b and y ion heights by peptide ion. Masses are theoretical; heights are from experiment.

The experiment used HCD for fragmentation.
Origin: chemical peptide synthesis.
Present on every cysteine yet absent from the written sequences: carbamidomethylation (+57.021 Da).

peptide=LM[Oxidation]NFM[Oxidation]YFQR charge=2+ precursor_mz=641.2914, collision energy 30
175.119 : 2800 y1, 261.127 : 4199 b2, 303.178 : 1700 y2, 375.170 : 1000 b3, 450.246 : 2700 y3
454.210 : 400 y6^2+, 511.232 : 500 y7^2+, 584.749 : 2300 y8^2+, 613.309 : 4099 y4, 760.345 : 3201 y5
907.413 : 2500 y6, 1021.456 : 10000 y7, 1168.491 : 400 y8

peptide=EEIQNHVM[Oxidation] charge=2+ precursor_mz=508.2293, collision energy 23
166.053 : 6099 y1, 259.092 : 4700 b2, 265.122 : 1200 y2, 322.645 : 2100 y5^2+, 372.177 : 800 b3
379.187 : 6602 y6^2+, 402.181 : 1899 y3, 443.708 : 400 y7^2+, 516.224 : 9600 y4, 644.282 : 10000 y5
751.337 : 500 b6, 757.366 : 5698 y6, 850.405 : 1500 b7, 886.409 : 200 y7

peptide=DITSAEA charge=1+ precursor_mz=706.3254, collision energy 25
219.098 : 588 y2, 229.118 : 1177 b2, 330.166 : 1412 b3, 377.167 : 2354 y4, 417.198 : 1765 b4
478.214 : 3999 y5, 488.235 : 5293 b5, 617.278 : 10000 b6

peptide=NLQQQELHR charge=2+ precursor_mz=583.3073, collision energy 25
175.119 : 3799 y1, 228.134 : 4500 b2, 312.178 : 3301 y2, 356.193 : 2900 b3, 425.262 : 2100 y3
469.744 : 8198 y7^2+, 484.251 : 700 b4, 526.286 : 4800 y8^2+, 554.305 : 3101 y4, 682.363 : 5200 y5
810.422 : 9199 y6, 938.480 : 10000 y7, 991.496 : 2700 b8